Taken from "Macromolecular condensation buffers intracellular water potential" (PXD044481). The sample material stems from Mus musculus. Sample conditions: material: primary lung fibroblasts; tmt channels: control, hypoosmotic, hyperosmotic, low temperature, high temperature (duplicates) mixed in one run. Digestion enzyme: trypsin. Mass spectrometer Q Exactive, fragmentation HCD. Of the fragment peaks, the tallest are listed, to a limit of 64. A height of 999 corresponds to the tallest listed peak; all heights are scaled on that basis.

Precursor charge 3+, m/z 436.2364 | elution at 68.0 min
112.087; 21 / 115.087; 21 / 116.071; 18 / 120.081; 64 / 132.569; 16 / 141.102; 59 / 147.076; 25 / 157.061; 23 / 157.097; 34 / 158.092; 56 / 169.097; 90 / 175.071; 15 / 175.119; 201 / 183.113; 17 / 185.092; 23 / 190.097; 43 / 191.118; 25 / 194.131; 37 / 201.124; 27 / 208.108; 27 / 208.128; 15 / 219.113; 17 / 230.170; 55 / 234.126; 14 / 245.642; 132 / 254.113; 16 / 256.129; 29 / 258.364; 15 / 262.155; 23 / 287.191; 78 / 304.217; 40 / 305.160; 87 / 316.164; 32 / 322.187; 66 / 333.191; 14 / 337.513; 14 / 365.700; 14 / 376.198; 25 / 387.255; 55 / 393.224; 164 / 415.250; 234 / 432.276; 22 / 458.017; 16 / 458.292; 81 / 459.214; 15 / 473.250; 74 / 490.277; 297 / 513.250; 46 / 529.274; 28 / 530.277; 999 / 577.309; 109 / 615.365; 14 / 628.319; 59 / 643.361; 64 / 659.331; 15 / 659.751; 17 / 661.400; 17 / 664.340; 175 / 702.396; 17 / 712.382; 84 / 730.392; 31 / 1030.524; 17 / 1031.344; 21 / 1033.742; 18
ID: (tmt)-GQDLSSPAFR, probability 99%
Molecular formula: C54[13C]4H92N15[15N]O18; Mass error: -0.5 ppm; Bond coverage: 9 of 9; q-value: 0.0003; Protein match: Thrombospondin-1 (Thbs1, P35441); Species: Mus musculus; Stretches of unproven order: none
Peak labels: immonium R-NH3 = 112.087, immonium F = 120.081, internal PA-CO = 141.102, internal SS-CO = 147.076, internal SS-H2O = 157.061, internal SP-CO = 157.097, y1-NH3 = 158.092, internal PA = 169.097, internal SS = 175.071, y1 = 175.119, internal LS-H2O = 183.113, internal SP = 185.092, internal AF-CO = 191.118, internal LS = 201.124, internal AF = 219.113, intact tag = 230.170, y4++ = 245.642, internal SPA = 256.129, b1 = 287.191, y2-NH3 = 305.160, internal PAF = 316.164, y2 = 322.187, y3-NH3 = 376.198, a2 = 387.255, y3 = 393.224, b2 = 415.250, y4-NH3 = 473.250, y4 = 490.277, b3-NH3 = 513.250, b3 = 530.277, y5 = 577.309, a4 = 615.365, b4 = 643.361, y6 = 664.340, a5 = 702.396, b5-H2O = 712.382, b5 = 730.392